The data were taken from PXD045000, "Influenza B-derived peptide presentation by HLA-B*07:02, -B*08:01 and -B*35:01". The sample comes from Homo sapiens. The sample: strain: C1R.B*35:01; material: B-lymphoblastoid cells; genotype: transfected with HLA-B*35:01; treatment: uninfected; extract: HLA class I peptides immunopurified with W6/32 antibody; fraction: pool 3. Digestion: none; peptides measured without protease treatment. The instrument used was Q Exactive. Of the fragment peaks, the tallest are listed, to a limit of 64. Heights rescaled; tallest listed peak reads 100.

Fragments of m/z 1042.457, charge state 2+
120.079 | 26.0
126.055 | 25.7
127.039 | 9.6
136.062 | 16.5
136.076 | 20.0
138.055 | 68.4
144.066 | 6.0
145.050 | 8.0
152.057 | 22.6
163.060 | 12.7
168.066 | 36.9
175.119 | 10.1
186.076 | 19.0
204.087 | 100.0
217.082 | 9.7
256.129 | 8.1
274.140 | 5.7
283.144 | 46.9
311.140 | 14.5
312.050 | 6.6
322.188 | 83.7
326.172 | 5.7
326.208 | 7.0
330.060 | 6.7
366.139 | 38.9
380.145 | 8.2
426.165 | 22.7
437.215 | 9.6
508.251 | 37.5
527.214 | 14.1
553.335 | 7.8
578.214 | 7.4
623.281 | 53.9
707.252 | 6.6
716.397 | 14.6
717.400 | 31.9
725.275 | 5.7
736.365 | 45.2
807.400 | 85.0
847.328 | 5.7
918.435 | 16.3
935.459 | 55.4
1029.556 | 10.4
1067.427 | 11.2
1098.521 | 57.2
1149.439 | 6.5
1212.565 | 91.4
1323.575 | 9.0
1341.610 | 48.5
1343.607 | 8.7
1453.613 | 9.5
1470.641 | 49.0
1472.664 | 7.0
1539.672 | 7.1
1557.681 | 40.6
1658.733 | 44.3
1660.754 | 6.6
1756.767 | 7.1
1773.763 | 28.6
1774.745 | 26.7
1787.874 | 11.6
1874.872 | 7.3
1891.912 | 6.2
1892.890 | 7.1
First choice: FYDTSEENYQALDADFR (confidence 99%)
Modified residues: none
Chemical formula: C92H126N22O34
Calculated mass: 2082.8807 Da
Backbone bonds with an ion: 15 of 16
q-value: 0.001
Protein match: Cell division cycle 5-like protein (CDC5L, Q99459)
Matched peaks:
mz,ion
175.12,y(1)
322.19,y(2)
437.22,y(3)
508.25,y(4)
623.28,y(5)
736.37,y(6)
807.40,y(7)
935.46,y(8)
1098.52,y(9)
1212.57,y(10)
1341.61,y(11)
1470.64,y(12)
1557.68,y(13)
1658.73,y(14)
1773.76,y(15)
311.14,b(2)
426.17,b(3)
527.21,b(4)
1149.44,b(9)
918.44,y(8)-NH3
1453.61,y(12)-NH3
1539.67,y(13)-H2O
725.28,b(6)-H2O
283.14,a(2)
217.08,int DT
380.15,int YDT
120.08,imm. F
136.08,imm. Y